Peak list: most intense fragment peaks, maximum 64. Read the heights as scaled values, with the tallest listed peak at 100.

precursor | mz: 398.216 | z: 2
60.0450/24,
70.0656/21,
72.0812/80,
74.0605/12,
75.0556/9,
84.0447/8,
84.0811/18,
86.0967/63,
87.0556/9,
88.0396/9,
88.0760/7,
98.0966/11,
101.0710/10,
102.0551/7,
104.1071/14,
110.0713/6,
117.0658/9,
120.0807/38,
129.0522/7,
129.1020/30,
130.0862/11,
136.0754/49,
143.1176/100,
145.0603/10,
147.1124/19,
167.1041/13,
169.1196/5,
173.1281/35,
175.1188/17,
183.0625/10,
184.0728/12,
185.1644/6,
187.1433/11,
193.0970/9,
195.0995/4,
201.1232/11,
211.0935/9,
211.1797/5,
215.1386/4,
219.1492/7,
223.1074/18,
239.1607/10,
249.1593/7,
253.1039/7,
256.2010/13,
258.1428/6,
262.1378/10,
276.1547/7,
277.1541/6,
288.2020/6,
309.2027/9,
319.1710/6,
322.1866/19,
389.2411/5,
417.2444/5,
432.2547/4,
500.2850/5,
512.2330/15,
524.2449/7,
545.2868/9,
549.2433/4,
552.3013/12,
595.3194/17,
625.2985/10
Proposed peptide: SGVYLEK, fair, 80%
Peak identities:
147.11: y1
276.15: y2
389.24: y3
552.30: y4
145.06: b2
129.10: y1-H2O
130.09: y1-NH3
258.14: y2-H2O
60.05: a1
117.07: a2
72.08: imm. V
84.04: imm. E-H2O
84.08: imm. K-NH3
86.10: imm. L/I
102.06: imm. E
136.08: imm. Y

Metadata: Experimental condition: genotype: wild type; material: lung. Digested with trypsin. Fragmentation | HCD.